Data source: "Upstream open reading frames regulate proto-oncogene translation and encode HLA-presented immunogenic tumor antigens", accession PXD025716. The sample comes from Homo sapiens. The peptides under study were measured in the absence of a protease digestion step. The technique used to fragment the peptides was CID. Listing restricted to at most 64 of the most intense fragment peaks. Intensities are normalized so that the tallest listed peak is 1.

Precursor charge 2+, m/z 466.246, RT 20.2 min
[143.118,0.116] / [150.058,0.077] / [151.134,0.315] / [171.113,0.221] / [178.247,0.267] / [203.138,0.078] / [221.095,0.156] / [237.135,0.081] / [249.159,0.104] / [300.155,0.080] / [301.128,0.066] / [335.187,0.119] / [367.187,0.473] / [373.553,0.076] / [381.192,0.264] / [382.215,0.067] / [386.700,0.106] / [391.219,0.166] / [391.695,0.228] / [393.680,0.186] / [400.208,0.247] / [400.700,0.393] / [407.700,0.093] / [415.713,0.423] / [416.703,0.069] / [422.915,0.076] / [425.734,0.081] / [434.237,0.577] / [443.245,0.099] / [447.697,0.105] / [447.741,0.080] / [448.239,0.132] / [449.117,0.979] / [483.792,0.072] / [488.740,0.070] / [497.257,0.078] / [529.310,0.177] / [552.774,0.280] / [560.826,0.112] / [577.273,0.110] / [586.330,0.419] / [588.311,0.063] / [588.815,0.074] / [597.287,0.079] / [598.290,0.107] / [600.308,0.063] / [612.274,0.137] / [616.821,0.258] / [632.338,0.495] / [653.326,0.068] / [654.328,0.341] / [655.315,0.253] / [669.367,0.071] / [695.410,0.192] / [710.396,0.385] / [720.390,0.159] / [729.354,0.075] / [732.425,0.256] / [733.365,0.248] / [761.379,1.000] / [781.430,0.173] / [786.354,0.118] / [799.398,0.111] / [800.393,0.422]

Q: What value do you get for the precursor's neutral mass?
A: By the relation M = (m/z − 1.00728) × 2, M is 930.477 Da.

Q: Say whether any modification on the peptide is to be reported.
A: Nope.

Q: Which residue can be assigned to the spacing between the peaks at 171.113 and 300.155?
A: Observed 129.042, residue mass 129.043, matched to glutamate (E).

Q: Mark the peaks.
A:
203.138 → y(2)
632.338 → y(6)
761.379 → y(7)
381.192 → y(7)^2+
171.113 → b(2)
300.155 → b(3)
729.354 → b(7)
800.393 → b(8)
400.700 → b(8)^2+
391.695 → b(8)-H2O^2+
143.118 → a(2)

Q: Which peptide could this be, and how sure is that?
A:
- AVEGERSAL, probability 98%

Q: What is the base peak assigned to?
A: Peak at m/z 761.379, assigned y(7): the last 7 residues (EGERSAL), charge 1+.